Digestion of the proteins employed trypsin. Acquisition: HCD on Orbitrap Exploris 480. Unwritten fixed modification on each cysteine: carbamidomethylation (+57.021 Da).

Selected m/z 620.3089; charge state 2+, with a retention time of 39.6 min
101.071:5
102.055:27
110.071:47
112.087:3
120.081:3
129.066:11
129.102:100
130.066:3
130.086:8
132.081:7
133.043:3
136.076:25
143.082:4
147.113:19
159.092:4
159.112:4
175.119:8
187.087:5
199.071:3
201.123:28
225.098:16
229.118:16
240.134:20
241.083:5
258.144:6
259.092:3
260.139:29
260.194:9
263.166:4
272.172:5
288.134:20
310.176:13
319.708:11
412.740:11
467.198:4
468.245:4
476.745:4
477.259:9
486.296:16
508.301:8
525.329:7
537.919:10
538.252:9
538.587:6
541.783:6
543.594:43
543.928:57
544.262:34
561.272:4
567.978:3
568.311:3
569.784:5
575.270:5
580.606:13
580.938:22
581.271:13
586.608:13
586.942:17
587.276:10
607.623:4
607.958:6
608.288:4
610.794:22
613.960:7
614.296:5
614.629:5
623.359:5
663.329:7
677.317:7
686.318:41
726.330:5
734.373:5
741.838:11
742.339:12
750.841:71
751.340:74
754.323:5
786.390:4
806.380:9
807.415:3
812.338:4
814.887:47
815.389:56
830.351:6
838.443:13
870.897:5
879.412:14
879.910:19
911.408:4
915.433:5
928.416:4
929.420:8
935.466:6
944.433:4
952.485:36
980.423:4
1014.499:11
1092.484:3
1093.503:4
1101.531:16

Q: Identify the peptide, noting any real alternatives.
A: TWNSQHPELK (0.99)

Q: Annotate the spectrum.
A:
imm(Q)	101.071
imm(E)	102.055
imm(H)	110.071
y1-H2O	129.102
y1-NH3	130.086
y1	147.113
imm(W)	159.092
a2	260.139
y2	260.194
b2	288.134
y8++	476.745
y4	486.296
b9-H2O++	538.252
y9-NH3++	561.272
y9++	569.784
y5	623.359
a6	726.330
y6-NH3	734.373
b6	754.323
y7	838.443
y8-NH3	935.466
y8	952.485
b8	980.423
b9	1093.503

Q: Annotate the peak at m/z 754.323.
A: m/z 754.323 is labelled b6, which refers to the first 6 residues (TWNSQH), charge 1+.